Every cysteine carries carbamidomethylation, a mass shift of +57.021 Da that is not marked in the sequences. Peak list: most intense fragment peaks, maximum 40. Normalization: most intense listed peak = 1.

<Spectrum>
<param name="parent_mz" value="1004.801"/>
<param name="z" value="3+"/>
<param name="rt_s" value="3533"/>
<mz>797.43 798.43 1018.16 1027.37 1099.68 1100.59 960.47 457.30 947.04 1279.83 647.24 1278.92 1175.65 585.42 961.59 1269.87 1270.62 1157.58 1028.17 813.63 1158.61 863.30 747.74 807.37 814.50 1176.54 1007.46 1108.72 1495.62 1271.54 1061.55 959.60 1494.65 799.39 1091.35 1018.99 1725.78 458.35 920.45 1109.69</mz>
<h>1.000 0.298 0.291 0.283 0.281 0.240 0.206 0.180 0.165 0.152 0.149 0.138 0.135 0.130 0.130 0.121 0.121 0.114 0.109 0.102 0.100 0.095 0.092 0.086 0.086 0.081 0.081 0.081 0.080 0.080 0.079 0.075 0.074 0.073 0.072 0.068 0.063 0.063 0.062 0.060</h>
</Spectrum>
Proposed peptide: YSDPALCTVDTSSEVVLNTYPDGAPQGR, 0.90
Mods: only the fixed ones
Elemental formula: C128H198N34O48S
Calculated mass: 3011.3818 Da
Share of listed intensity explained: 71%
Bond coverage: 11 of 27
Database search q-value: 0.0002
Species: Trypanosoma cruzi
Neutral mass: 3011.381 Da
Annotated peaks: 797.43 [y8], 798.43 [y8 isotope], 1018.16 [b19-H2O++], 1027.37 [b19++], 1099.68 [b20-H2O++], 960.47 [y9], 457.30 [y4], 647.24 [b6], 1278.92 [b24++], 1175.65 [y11], 585.42 [y6], 961.59 [y9 isotope], 1269.87 [b24-H2O++], 1270.62 [y12-H2O], 813.63 [b15++], 863.30 [b16++], 807.37 [b7], 1176.54 [y11 isotope], 1007.46 [b9], 1108.72 [b20++], 1271.54 [y12-H2O isotope], 1061.55 [y10], 458.35 [y4 isotope]

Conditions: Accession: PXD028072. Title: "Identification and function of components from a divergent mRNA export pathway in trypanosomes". Source organism: Trypanosoma cruzi Dm28c. Recorded for this sample: strain: Dm28c; genotype: wild type. Protein cleavage by trypsin. Instrument: LTQ Orbitrap XL ETD. Fragment tolerance: 0.5 m/z.